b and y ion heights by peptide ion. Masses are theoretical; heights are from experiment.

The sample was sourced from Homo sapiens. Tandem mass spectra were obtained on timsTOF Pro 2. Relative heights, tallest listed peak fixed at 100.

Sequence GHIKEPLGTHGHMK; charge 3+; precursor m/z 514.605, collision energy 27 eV
331.685:67 = b6²⁺
436.267:58 = b4
472.234:59 = y4
489.253:55 = y9²⁺
535.791:53 = b10²⁺
564.301:43 = b11²⁺
609.293:43 = y5
617.822:100 = y11²⁺
632.831:65 = b12²⁺
674.364:69 = y12²⁺
767.362:60 = y7
775.446:38 = b7
880.446:24 = y8
933.515:59 = b9
977.499:15 = y9
1106.541:36 = y10

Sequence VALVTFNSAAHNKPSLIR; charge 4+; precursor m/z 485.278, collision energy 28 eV
488.319:35 = y4
518.307:64 = y9²⁺
585.372:38 = y5
597.341:81 = y11²⁺
654.363:68 = y12²⁺
727.897:60 = y13²⁺
778.421:100 = y14²⁺
827.510:56 = y7
827.955:6 = y15²⁺
964.569:26 = y8
1035.606:36 = y9
1106.643:61 = y10

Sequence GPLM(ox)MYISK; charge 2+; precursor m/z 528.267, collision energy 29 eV
268.166:73 = b3
347.229:64 = y3
415.201:100 = b4
510.292:36 = y4
546.241:32 = b5
641.333:26 = y5
788.368:54 = y6
822.389:34 = b7
901.452:99 = y7

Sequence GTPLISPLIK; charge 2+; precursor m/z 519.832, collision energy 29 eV
260.197:3 = y2
369.213:31 = b4
470.334:29 = y4
557.366:28 = y5
670.450:100 = y6
779.466:36 = b8
783.534:62 = y7
880.587:14 = y8

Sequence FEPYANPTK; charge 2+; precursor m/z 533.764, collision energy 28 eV
277.118:29 = b2
345.213:55 = y3
374.171:34 = b3
530.293:59 = y5
537.234:28 = b4
693.357:41 = y6
790.409:100 = y7
919.452:54 = y8

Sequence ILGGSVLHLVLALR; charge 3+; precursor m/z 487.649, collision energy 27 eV
411.271:40 = y7²⁺
467.813:54 = y8²⁺
472.324:45 = y4
560.864:60 = y10²⁺
571.393:35 = y5
589.374:40 = y11²⁺
617.885:56 = y12²⁺
674.427:100 = y13²⁺
684.477:27 = y6
821.536:50 = y7
934.620:47 = y8
1033.688:45 = y9
1120.720:10 = y10

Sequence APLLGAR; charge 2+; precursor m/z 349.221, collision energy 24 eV
282.181:59 = b3
303.178:46 = y3
395.265:100 = b4
416.262:100 = y4
523.324:47 = b6
529.346:91 = y5
626.398:36 = y6

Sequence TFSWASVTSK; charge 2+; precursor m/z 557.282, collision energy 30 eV
249.123:79 = b2
336.155:46 = b3
434.261:48 = y4
521.293:100 = y5
592.330:47 = y6
778.409:62 = y7
865.441:77 = y8
967.452:22 = b9
1012.510:20 = y9